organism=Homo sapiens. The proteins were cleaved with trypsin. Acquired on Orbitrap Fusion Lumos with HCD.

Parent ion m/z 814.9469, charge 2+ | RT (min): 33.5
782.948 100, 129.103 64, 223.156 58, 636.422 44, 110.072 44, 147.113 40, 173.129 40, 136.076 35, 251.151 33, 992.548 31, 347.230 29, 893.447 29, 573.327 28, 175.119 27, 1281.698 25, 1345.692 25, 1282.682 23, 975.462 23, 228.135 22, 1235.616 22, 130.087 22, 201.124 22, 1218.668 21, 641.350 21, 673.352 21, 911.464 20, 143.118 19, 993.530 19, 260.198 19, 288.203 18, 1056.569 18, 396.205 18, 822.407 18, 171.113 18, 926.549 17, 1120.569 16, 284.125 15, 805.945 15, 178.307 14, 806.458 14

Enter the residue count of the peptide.
Number of residues: 14.

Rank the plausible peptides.
GLLPVRWM[Oxidation]SPESLK, 0.99

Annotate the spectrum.
y1-H2O: 129.103
y1-NH3: 130.087
a2: 143.118
y1: 147.113
b2: 171.113
y2: 260.198
y3: 347.230
y5: 573.327
b6: 636.422
y11-CH4SO²⁺: 641.350
y11²⁺: 673.352
precursor-CH4SO²⁺: 782.948
precursor-H2O²⁺: 805.945
y8-H2O: 975.462
b9: 1056.569
b11-CH4SO: 1218.668
y11-CH4SO: 1281.698
y11: 1345.692